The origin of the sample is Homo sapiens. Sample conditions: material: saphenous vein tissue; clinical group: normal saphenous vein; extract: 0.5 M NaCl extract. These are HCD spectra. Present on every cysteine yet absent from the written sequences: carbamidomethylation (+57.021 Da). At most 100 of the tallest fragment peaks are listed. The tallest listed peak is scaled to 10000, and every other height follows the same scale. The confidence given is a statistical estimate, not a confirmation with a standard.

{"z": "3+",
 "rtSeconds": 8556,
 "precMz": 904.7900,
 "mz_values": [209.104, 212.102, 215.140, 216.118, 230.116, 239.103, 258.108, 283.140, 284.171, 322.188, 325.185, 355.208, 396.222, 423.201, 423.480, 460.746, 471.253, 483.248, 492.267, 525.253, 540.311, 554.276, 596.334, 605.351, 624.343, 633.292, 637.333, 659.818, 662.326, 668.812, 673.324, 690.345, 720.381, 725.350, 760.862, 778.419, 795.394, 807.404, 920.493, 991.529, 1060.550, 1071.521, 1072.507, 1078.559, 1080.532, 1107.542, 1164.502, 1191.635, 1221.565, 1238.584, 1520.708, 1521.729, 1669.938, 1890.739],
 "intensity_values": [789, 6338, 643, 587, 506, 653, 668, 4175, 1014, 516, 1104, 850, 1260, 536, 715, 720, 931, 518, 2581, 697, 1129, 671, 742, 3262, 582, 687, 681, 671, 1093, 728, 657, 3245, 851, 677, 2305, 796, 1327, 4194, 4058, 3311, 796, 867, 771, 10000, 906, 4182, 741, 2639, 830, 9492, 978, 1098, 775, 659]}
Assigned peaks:
y10 1078.559
b12 1238.584
internal-PN 212.102
y7 807.404
b11 1107.542
internal-PNA 283.140
y8 920.493
y9 991.529
y5 605.351
y11 1191.635
y4 492.267
b15(2+) 760.862
internal-PNAL 396.222
y2 284.171
b15 1520.708
b5 471.253
y20(2+) 1071.521
y6 720.381
y3 355.208
b12-17 1221.565
b8 778.419
y10-18 1060.550
internal-AH 209.104
y11(2+) 596.334
y8(2+) 460.746
b14(2+) 725.350
b11(2+) 554.276
b13-17(2+) 659.818
internal-LT 215.140
b7-17 624.343
internal-AHVD 423.201
internal-LHA 322.188
Match: ALTNAVAHVDDMPNALSALSDLHAHK via the M+1 peak
Match probability: 0.90
Modifications: none; Elemental formula: C116H187N35O38S; Share of listed intensity explained: 78%; Cleavages seen: 16 of 25; From protein: Hemoglobin subunit alpha (HBA1, P69905); Protein's organism: Homo sapiens; Measured neutral mass: 2711.348 Da (M+1 peak); Stretches of unproven order: A1-A5, A7-H8, V9-D11, P13-N14, H25-K26